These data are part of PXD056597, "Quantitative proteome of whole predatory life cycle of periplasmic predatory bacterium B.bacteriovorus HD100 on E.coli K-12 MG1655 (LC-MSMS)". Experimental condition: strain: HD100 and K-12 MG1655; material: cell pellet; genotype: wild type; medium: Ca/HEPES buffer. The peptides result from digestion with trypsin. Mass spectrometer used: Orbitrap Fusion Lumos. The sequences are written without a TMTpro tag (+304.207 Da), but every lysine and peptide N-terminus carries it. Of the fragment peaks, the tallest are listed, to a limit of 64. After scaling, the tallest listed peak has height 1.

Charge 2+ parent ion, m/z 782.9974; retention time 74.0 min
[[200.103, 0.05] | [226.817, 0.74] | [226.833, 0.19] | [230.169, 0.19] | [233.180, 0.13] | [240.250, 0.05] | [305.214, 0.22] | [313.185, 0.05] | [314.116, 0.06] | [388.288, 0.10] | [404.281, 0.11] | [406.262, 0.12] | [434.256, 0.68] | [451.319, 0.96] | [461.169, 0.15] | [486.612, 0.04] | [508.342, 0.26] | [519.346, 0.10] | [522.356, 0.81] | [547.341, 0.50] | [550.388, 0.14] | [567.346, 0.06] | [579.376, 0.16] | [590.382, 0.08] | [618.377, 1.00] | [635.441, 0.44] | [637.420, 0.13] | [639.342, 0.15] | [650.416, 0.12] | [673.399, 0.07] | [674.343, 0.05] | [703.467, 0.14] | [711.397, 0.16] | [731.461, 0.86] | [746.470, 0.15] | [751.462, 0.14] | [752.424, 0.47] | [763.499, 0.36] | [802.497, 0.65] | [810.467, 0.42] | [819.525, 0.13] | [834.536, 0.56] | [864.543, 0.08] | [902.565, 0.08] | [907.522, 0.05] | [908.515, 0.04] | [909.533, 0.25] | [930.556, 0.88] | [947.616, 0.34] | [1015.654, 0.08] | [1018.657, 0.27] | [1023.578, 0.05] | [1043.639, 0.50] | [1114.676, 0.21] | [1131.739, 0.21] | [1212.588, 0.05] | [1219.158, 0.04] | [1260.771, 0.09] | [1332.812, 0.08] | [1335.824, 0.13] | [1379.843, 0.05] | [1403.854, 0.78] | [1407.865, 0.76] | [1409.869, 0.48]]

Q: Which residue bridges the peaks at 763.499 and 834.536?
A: With a residue mass of 71.037, alanine (A) matches the gap of 71.037.

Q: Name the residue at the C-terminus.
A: Lysine, i.e. K.

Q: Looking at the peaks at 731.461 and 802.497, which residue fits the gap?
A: A residue mass of 71.037, that of alanine (A), matches the observed gap of 71.036.

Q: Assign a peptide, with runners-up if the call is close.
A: ELALAQIAK - 0.99

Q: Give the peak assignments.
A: 451.319: y1, 522.356: y2, 635.441: y3, 763.499: y4, 834.536: y5, 947.616: y6, 1018.657: y7, 1131.739: y8, 434.256: b1, 547.341: b2, 618.377: b3, 731.461: b4, 802.497: b5, 930.556: b6, 1043.639: b7, 1114.676: b8, 746.470: y4-NH3, 406.262: a1, 519.346: a2, 590.382: a3, 703.467: a4, 902.565: a6, 200.103: int. AQ, 313.185: int. LAQ, 305.214: tag ion

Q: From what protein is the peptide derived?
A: BMP family ABC transporter substrate-binding protein (B9G79_16100, A0A1Z3NBX7), residues 197 to 205.

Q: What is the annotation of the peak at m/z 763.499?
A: For m/z 763.499, the assignment is y4: the last 4 residues (QIAK), charge 1+.

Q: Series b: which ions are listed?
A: b1, b2, b3, b4, b5, b6, b7 and b8.

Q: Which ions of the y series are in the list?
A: y1, y2, y3, y4, y5, y6, y7 and y8.